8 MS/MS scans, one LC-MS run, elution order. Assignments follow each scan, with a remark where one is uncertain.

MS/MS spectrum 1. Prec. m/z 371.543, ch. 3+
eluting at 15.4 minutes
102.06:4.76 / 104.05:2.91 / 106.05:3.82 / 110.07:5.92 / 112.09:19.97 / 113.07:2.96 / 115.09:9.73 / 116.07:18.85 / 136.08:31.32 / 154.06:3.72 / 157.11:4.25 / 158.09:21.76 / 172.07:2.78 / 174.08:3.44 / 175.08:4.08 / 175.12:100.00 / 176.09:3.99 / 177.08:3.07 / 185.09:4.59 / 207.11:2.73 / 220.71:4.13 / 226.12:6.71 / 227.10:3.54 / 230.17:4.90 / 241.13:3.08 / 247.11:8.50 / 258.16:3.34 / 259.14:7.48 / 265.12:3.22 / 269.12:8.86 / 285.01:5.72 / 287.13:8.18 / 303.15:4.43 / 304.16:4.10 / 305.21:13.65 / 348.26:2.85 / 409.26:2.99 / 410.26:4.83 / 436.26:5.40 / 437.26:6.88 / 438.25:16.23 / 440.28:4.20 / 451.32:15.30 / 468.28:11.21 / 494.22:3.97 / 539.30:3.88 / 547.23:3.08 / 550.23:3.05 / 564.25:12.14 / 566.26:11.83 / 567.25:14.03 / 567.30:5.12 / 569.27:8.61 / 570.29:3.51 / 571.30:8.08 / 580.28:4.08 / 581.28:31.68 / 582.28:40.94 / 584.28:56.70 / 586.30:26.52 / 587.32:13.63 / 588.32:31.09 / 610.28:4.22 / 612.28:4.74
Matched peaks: nothing assigned
Matches: none found

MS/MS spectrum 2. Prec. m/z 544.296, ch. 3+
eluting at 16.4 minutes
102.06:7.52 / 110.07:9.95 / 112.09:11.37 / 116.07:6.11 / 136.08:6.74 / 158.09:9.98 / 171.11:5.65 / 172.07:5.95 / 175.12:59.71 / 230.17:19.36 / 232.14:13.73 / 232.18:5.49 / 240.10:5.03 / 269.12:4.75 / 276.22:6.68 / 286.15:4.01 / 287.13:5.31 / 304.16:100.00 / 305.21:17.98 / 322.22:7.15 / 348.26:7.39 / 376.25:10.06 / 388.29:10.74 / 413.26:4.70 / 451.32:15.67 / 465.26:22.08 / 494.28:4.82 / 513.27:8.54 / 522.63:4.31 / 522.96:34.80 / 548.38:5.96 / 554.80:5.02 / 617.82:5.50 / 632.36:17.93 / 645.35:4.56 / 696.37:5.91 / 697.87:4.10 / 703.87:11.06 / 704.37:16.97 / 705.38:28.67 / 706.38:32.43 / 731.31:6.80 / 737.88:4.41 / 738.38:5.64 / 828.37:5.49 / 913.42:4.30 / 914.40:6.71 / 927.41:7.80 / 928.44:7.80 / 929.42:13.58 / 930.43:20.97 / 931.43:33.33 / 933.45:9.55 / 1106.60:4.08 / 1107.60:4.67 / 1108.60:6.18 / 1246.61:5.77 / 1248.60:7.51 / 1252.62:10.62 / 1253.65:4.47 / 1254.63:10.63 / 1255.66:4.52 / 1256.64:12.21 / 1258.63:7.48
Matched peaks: 102.06 immonium E, 112.09 immonium R-NH3, 158.09 y1-NH3, 175.12 y1, 286.15 y2-H2O, 287.13 y2-NH3, 304.16 y2, 305.21 cleaved tag, 348.26 a1, 376.25 b1, 522.96 precursor-CH4SO^3, 554.80 y7^2, 645.35 b4-CH4SO, 1108.60 y7
Matches: {"(tmtpro)-AM(ox)GEAK(tmtpro)DER": "60%", "anything else": "40%"}

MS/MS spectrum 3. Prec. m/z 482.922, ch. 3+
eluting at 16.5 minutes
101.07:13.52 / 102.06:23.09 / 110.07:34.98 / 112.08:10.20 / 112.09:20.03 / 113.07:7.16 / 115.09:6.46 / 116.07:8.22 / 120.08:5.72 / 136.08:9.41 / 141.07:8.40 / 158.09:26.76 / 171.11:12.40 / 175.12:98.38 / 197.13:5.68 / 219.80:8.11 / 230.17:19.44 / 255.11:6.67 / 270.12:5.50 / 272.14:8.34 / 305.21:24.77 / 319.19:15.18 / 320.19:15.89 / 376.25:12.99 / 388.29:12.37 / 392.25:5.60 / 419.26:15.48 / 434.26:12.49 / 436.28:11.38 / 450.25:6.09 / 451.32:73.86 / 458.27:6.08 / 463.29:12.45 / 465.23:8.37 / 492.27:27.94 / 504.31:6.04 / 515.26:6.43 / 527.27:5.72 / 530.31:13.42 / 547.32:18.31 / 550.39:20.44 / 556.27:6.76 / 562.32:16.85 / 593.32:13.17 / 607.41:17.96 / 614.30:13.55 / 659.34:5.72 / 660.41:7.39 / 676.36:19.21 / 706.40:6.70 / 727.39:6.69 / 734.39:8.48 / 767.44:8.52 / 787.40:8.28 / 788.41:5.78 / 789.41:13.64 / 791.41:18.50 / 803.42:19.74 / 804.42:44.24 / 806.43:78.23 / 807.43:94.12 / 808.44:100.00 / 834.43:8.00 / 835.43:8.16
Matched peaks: 101.07 immonium Q, 102.06 immonium E, 110.07 immonium H, 112.09 immonium R-NH3, 158.09 y1-NH3, 175.12 y1, 305.21 cleaved tag, 376.25 b1, 504.31 b2, 527.27 y4, 614.30 y5, 727.39 y6
Matches: {"(tmtpro)-AQSELSSHQR": "60%", "anything else": "40%"}

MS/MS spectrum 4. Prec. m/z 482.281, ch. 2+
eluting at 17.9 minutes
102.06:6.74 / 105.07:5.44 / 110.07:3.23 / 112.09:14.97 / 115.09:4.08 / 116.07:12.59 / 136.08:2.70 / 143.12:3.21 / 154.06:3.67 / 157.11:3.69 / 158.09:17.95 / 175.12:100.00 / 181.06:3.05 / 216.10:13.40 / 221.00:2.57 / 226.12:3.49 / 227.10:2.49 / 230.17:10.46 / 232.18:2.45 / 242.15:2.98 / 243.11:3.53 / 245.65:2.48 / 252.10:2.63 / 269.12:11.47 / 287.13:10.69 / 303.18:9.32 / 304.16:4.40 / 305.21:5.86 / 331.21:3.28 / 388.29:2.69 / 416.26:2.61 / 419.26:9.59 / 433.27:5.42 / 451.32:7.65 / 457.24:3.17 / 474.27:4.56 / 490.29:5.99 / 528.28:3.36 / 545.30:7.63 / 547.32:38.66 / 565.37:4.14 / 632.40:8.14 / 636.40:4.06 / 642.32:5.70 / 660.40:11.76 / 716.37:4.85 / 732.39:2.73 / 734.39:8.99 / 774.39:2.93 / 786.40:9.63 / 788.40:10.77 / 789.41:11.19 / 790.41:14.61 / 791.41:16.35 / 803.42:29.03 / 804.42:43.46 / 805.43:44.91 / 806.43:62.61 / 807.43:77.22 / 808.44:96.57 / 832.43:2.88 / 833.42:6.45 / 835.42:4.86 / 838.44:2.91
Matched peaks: 102.06 immonium E, 112.09 immonium R-NH3, 157.11 y1-H2O, 158.09 y1-NH3, 175.12 y1, 287.13 y2-NH3, 304.16 y2, 305.21 cleaved tag, 433.27 b2, 457.24 y4-NH3, 474.27 y4, 490.29 b3, 547.32 b4, 632.40 a5, 660.40 b5
Matches: {"(tmtpro)-AGGGIER": "60%", "anything else": "40%"}

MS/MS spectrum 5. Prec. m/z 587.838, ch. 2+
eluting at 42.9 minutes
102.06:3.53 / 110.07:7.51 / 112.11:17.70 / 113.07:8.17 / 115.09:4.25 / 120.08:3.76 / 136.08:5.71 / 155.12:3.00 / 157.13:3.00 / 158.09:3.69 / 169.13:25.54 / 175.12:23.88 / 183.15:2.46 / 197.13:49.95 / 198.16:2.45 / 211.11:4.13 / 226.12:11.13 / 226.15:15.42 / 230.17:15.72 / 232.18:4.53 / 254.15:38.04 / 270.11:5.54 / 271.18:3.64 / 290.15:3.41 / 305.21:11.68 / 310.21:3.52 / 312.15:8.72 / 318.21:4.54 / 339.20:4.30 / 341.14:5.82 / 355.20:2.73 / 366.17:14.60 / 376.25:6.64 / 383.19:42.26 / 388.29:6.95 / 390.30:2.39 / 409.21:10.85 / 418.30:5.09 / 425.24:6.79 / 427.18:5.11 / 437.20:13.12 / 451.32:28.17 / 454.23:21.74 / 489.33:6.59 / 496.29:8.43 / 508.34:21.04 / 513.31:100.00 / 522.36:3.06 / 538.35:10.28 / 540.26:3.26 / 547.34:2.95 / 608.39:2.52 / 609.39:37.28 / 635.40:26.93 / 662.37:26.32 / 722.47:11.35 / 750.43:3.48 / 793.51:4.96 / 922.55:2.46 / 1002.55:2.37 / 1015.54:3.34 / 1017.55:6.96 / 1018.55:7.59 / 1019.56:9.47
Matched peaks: 102.06 immonium E, 158.09 y1-NH3, 175.12 y1, 271.18 y2-NH3, 305.21 cleaved tag, 339.20 int PQL, 341.14 int DPQ, 390.30 a1, 418.30 b1, 454.23 int DPQL, 496.29 y4-NH3, 513.31 y4, 547.34 b2, 662.37 b3
Matches: {"(tmtpro)-IEDPQLR": "40%", "anything else": "60%"}

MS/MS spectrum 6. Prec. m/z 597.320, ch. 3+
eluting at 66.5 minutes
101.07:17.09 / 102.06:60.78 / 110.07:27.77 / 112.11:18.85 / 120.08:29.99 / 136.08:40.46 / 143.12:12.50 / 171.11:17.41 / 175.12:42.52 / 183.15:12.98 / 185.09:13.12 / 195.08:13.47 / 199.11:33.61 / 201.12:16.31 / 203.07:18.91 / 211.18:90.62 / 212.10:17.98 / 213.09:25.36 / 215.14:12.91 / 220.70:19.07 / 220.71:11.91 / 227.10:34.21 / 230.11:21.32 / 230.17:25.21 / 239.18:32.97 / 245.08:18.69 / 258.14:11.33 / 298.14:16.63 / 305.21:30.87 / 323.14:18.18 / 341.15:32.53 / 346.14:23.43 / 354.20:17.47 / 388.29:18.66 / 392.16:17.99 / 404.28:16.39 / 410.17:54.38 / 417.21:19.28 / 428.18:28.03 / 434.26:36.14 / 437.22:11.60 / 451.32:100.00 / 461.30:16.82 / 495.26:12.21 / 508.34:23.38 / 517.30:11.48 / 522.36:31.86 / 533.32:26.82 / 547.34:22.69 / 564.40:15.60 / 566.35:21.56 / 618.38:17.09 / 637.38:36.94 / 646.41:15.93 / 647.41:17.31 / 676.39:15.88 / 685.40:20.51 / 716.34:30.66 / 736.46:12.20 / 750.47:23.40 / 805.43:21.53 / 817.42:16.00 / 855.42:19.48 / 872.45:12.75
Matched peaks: 102.06 immonium E, 175.12 y1, 305.21 cleaved tag, 434.26 b1, 517.30 y3, 547.34 b2, 676.39 b3, 805.43 b4, 855.42 y6-NH3, 872.45 y6
Matches: {"(tmtpro)-ELEELPEEWRR": "80%", "anything else": "20%"}

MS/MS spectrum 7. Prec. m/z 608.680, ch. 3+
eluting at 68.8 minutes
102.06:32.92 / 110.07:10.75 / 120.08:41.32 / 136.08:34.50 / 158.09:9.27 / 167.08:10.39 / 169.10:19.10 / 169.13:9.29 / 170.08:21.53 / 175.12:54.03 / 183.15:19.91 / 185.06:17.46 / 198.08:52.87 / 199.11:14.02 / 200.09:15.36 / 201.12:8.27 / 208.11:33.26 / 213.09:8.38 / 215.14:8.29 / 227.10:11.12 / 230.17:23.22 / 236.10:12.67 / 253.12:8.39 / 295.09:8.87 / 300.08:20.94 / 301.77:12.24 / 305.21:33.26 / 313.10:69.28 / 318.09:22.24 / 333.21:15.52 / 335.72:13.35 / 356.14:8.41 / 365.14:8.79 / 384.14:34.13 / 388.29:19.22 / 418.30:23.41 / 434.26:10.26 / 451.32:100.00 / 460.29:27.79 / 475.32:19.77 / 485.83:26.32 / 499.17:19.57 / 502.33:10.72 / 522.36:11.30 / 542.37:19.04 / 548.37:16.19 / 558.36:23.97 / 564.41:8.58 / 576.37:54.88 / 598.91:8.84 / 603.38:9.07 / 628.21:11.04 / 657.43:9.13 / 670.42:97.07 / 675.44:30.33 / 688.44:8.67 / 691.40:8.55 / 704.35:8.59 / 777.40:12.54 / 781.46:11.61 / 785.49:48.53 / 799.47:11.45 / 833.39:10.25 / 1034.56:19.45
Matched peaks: nothing assigned
Matches: none found

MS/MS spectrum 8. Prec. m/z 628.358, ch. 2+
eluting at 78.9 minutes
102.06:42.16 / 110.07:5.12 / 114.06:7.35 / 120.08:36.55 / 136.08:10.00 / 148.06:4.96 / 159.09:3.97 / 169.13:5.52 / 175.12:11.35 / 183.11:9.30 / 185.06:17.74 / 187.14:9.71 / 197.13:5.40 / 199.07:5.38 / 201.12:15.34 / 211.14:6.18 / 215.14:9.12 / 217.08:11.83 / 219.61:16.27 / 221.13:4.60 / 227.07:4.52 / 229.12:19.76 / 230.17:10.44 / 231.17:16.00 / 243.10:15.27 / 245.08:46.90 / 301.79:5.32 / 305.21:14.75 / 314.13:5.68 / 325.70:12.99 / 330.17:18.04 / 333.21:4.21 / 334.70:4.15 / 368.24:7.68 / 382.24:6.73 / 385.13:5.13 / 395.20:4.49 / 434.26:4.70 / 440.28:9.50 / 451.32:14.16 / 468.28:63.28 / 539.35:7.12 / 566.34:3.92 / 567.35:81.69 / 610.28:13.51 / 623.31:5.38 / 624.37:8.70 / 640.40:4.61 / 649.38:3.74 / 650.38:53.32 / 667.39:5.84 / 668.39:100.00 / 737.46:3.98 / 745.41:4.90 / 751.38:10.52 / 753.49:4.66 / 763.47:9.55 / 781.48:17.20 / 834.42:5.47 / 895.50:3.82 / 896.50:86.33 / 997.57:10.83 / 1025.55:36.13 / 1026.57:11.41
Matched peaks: 102.06 immonium E, 136.08 immonium Y, 183.11 int VT-H2O, 187.14 int TI-CO, 197.13 int TI-H2O, 201.12 int VT, 215.14 int TI, 217.08 int DE-CO, 227.07 int DE-H2O, 229.12 int ID, 231.17 y2, 245.08 int DE, 305.21 cleaved tag, 330.17 int TID, 440.28 a1, 468.28 b1, 539.35 a2, 567.35 b2, 640.40 a3, 650.38 b3-H2O, 668.39 b3, 763.47 b4-H2O, 781.48 b4, 896.50 b5, 1025.55 b6
Matches: {"(tmtpro)-YVTIDEVL": "80%", "anything else": "20%"}

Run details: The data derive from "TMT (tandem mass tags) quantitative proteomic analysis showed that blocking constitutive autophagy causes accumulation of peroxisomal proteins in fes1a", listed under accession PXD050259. Organism(s): Arabidopsis thaliana. Recorded for this sample: material: seedlings; medium: MS solid medium. Digestion enzyme: trypsin. The fragmentation method was HCD, and the measurements were made on Q Exactive HF.